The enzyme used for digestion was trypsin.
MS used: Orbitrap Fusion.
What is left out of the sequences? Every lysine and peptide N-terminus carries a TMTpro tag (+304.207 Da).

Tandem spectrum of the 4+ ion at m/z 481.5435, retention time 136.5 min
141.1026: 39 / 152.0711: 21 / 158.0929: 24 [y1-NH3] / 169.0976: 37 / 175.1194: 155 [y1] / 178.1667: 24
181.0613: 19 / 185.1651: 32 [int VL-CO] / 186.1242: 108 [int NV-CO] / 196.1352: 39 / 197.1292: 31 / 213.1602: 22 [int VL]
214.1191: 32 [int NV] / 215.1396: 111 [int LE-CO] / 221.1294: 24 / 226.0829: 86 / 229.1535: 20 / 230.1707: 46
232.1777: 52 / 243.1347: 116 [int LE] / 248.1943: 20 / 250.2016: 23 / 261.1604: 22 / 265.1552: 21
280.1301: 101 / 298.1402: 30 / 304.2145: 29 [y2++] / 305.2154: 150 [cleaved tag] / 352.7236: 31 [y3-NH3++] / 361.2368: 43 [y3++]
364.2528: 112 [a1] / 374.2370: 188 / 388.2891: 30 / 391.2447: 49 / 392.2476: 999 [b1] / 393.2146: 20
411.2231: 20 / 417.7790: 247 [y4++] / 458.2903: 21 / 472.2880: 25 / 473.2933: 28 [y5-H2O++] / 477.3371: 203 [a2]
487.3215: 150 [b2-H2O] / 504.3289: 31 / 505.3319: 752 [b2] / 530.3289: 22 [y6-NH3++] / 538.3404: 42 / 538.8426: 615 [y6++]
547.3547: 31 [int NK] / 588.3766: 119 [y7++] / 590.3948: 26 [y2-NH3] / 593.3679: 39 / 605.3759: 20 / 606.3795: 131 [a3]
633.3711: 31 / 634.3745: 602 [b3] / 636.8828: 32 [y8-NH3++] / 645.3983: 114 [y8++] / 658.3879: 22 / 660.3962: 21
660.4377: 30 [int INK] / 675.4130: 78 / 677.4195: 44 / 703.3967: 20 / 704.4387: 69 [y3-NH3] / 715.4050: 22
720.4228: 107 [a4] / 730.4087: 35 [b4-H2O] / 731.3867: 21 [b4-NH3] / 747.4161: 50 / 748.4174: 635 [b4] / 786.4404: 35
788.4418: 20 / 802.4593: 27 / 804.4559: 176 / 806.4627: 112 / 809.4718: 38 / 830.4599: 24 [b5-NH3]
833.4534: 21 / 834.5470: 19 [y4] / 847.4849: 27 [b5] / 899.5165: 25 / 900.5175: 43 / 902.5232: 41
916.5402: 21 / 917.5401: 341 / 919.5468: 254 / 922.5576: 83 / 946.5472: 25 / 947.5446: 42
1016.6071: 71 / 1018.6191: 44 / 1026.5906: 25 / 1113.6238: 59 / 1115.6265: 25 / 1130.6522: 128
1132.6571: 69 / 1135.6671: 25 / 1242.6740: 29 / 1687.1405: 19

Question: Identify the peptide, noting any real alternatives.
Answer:
1. SLENVLEINKR (confidence 0.99)

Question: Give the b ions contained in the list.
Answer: b1, b2, b3, b4 and b5.

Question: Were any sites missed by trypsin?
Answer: Missed after K10; count 1.

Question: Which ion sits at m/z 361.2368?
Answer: Identity of m/z 361.2368: y3++ - the last 3 residues (NKR), charge 2+.